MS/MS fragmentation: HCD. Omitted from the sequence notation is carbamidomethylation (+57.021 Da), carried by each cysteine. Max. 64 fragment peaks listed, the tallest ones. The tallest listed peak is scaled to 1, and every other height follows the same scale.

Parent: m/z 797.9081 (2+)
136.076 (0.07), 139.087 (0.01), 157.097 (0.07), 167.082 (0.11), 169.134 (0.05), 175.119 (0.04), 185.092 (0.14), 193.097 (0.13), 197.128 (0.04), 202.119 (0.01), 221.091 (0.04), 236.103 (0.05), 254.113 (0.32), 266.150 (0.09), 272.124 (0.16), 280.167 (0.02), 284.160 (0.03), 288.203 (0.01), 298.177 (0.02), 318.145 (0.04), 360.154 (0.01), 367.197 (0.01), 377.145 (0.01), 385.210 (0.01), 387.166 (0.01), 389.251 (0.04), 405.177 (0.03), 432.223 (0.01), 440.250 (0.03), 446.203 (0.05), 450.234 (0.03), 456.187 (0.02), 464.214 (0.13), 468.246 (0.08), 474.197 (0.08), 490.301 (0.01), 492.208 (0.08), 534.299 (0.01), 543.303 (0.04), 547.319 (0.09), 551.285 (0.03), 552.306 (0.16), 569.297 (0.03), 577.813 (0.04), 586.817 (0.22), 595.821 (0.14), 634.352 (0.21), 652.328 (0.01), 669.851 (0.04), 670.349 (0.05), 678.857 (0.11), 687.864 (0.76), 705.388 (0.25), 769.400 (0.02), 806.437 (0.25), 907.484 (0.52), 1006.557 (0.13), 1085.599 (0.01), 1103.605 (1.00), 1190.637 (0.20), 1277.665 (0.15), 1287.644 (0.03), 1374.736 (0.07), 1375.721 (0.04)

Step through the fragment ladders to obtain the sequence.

With m/z 797.9081 and charge 2+, the precursor has a neutral mass of 1593.802 Da.

Reading the y ions from the C-terminus, with water plus a proton (19.018) as the start:
y1 175.119: +156.101 = R
y2 288.203: +113.084 = L/I
y3 389.251: +101.048 = T
y4 490.301: +101.050 = T
y5 547.319: +57.018 = G
y6 634.352: +87.033 = S
y7 705.388: +71.036 = A
y8 806.437: +101.049 = T
y9 907.484: +101.047 = T
y10 1006.557: +99.073 = V
y11 1103.605: +97.048 = P
y12 1190.637: +87.032 = S
y13 1277.665: +87.028 = S
Remainder from the last y ion to MH+: 317.14 = residues left unassigned

b ladder as read from the N-terminus, with a proton (1.007) as the base:
b2 221.091: +220.084 = a gap, perhaps G + Y
b3 318.145: +97.054 = P
b4 405.177: +87.032 = S
b5 492.208: +87.031 = S

Result: <gap 220.084>PSSPVTTASGTTLR, incomplete where a mass is shown. Leu and Ile weigh the same, so both are written L.

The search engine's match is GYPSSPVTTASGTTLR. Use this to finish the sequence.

The gap of 220.084 is GY, calculated 220.085.
Total: 1593.800 Da calculated, 1593.802 Da from the precursor.

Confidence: 99%
Peak identities:
- y11, 1103.61
- y14 2+, 687.86
- y9, 907.48
- int PSS-H2O, 254.11
- y8, 806.44
- y7, 705.39
- y12-H2O 2+, 586.82
- y6, 634.35
- y12, 1190.64
- y11 2+, 552.31
- int PSS, 272.12
- y13, 1277.67
- y12 2+, 595.82
- int PS, 185.09
- a2, 193.10
- y10, 1006.56
- a5, 464.21
- y14-H2O 2+, 678.86
- int PS-H2O, 167.08
- int SPV-H2O, 266.15
- y5, 547.32
- b5, 492.21
- int PSSPV, 468.25
- b5-H2O, 474.20
- immonium Y, 136.08
- int PS-CO, 157.10
- int PV-CO, 169.13
- b2, 221.09
- y1, 175.12
- y11-H2O 2+, 543.30
- int PV, 197.13
- b3, 318.15
- y3, 389.25
- int PSSPVT, 569.30
- int SPV, 284.16
- b4, 405.18
- y15 2+, 769.40
- int PVT, 298.18
- int PVT-H2O, 280.17
- y11-H2O, 1085.60
- int SPVT, 385.21
- y4, 490.30
- b4-H2O, 387.17
- y2, 288.20